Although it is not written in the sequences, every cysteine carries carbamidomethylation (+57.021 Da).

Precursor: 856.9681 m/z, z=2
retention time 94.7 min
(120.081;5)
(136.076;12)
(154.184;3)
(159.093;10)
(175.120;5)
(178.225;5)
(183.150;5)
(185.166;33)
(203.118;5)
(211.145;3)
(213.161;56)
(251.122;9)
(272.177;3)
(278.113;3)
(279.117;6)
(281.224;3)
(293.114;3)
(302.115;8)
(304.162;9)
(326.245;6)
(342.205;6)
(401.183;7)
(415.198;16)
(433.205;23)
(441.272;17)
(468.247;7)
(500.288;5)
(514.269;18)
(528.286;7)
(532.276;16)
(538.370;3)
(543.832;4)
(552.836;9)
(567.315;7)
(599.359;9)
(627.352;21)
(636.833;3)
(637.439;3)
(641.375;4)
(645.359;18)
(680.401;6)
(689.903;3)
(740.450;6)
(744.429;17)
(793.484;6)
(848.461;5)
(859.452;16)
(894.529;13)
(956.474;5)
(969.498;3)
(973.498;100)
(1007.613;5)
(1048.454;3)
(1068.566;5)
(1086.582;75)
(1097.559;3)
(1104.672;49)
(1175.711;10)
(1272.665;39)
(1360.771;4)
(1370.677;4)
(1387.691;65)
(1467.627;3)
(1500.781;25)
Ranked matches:
* VLIDWINDVLVEER - 0.99
Modified residues: none; Theoretical neutral mass: 1711.9145 Da; Explained intensity: 73%; Bonds covered: 12 of 13
Peaks accounted for: 973.50 is y8 | 1086.58 is y9 | 1387.69 is y11 | 213.16 is b2 | 1272.67 is y10 | 185.17 is a2 | 1500.78 is y12 | 433.21 is y3 | 627.35 is b5 | 645.36 is y5 | 514.27 is y4-H2O | 744.43 is y6 | 441.27 is b4 | 859.45 is y7 | 415.20 is y3-H2O | 532.28 is y4 | 159.09 is Imm-W | 599.36 is a5 | 304.16 is y2 | 302.12 is internal DW | 528.29 is internal LIDW | 342.21 is internal LID | 326.25 is b3 | 956.47 is y8-NH3 | 175.12 is y1 | 848.46 is p-NH3++ | 636.83 is y10++
Apparently also in the isolation window: FMYEYSINYGQAPLTLLVGYTK, 3+, precursor 857.77. Ions: 279.12 is b2 | 468.25 is y4 | 567.32 is y5 | 680.40 is y6 | 793.48 is y7 | 894.53 is y8 | 1007.61 is y9 | 1048.45 is b8 | 1104.67 is y10 | 1175.71 is y11 | 1467.63 is b12

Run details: Cleaved with trypsin. Instrument = Orbitrap Fusion Lumos; fragmentation = HCD.